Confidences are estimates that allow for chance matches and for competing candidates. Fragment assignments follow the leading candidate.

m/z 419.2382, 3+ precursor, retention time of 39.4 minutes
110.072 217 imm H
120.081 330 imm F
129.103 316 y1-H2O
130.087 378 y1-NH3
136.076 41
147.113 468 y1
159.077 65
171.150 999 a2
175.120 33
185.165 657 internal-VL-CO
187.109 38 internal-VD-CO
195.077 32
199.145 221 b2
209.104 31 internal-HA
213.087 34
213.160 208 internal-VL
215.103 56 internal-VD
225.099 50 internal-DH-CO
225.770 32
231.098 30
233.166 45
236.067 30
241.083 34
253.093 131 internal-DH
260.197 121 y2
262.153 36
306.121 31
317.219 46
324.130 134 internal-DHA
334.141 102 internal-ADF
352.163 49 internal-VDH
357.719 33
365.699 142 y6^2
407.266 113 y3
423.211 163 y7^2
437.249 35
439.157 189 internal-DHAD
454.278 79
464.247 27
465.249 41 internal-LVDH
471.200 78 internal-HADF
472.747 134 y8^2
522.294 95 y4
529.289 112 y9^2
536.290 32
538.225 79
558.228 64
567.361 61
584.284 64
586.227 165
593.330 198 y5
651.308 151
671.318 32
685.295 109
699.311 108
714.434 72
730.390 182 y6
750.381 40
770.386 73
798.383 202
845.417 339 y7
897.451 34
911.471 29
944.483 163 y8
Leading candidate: VVLVDHADFLK [0.99]
Elemental formula: C59H94N14O16
Share of listed intensity explained: 77%
Stretches of unproven order: none
Probable co-eluting peptide: EEVDAFIHGLK/3 at m/z 419.89, with 317.219 -> y3, 454.278 -> y4, 567.361 -> y5, 714.434 -> y6

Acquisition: This one is from Triticum aestivum. Sample details: material: protoplasts; genotype: transient expression of TaSGT1-GFP; treatment: bait TaSGT1-GFP; time: 16 h after transfection; extract: immunoprecipitation eluate. Proteins were digested with trypsin. Tandem mass spectra were obtained by HCD.